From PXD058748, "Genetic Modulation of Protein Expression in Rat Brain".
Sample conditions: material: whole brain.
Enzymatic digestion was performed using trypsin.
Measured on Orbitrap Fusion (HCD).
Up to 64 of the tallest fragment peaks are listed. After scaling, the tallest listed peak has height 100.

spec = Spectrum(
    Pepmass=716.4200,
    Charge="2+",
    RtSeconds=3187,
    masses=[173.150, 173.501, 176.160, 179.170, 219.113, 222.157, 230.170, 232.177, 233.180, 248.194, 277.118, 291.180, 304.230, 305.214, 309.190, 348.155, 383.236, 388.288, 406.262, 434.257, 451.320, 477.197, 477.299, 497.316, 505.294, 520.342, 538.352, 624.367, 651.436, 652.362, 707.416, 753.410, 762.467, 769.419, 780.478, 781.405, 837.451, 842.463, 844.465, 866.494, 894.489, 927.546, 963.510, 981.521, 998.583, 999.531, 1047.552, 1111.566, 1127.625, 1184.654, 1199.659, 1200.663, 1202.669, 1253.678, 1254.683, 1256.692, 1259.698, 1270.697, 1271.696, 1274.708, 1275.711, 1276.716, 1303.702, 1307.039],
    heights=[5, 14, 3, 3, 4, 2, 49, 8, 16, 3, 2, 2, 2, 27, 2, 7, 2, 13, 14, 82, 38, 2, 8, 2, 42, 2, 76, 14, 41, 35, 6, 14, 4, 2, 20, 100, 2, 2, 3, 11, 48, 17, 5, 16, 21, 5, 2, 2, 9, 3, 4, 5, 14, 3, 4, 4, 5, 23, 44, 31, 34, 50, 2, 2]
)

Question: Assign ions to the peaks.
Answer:
  451.320 y1
  538.352 y2
  651.436 y3
  780.478 y4
  927.546 y5
  998.583 y6
  434.257 b1
  505.294 b2
  652.362 b3
  781.405 b4
  894.489 b5
  981.521 b6
  520.342 y2-H2O
  762.467 y4-H2O
  963.510 b6-H2O
  406.262 a1
  477.299 a2
  624.367 a3
  753.410 a4
  866.494 a5
  707.416 p-H2O++
  219.113 internal AF
  277.118 internal FE
  348.155 internal AFE
  305.214 whole tag

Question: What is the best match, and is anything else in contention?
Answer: [TMTpro]-EAFEISK[TMTpro] 99%

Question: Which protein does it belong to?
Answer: 14-3-3 protein eta (Ywhah, P68511), residues 156 to 162 (not unique: other genes encoding it, 2).

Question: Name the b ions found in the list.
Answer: b1, b2, b3, b4, b5 and b6.